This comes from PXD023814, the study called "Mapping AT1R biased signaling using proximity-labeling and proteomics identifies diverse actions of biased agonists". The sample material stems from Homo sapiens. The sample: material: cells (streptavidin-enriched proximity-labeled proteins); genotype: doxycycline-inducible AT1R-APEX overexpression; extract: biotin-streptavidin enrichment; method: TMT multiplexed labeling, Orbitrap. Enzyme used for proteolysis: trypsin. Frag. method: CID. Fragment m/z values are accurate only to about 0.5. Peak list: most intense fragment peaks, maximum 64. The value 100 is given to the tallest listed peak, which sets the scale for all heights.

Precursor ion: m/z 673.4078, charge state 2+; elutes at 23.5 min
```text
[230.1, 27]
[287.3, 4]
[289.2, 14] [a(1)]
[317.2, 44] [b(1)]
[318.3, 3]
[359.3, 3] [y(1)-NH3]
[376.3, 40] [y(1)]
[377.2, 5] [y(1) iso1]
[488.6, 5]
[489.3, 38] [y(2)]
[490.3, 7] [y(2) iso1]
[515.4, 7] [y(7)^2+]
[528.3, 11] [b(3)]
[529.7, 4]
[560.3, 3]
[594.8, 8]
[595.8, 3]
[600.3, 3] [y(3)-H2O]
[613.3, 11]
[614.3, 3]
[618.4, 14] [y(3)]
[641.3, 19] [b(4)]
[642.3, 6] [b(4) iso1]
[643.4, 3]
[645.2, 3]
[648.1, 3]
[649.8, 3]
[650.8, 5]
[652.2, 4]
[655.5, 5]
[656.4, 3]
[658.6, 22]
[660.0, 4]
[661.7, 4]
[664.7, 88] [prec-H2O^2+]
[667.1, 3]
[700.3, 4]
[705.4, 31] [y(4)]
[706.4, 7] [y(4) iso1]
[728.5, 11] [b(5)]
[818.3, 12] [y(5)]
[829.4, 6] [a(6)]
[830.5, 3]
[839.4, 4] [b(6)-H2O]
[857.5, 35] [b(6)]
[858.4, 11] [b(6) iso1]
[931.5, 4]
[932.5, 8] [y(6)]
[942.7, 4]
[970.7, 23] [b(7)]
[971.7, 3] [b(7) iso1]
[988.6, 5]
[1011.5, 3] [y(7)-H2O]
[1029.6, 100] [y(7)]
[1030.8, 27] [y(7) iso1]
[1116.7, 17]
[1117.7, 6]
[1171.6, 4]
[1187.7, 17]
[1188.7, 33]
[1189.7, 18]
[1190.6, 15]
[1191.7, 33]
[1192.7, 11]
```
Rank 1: (tmt)-SPNLSEIK(tmt)
Confidence: confident, 99%
PTMs: a TMT 6/10/11-plex tag on the N-terminus and a TMT 6/10/11-plex tag on K8
Formula: C54[13C]8H106N12[15N]2O18
Calculated monoisotopic mass: 1344.8019 Da
Matched intensity: 65%
Bond coverage: 7 of 7
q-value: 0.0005
Measured neutral mass: 1344.801 Da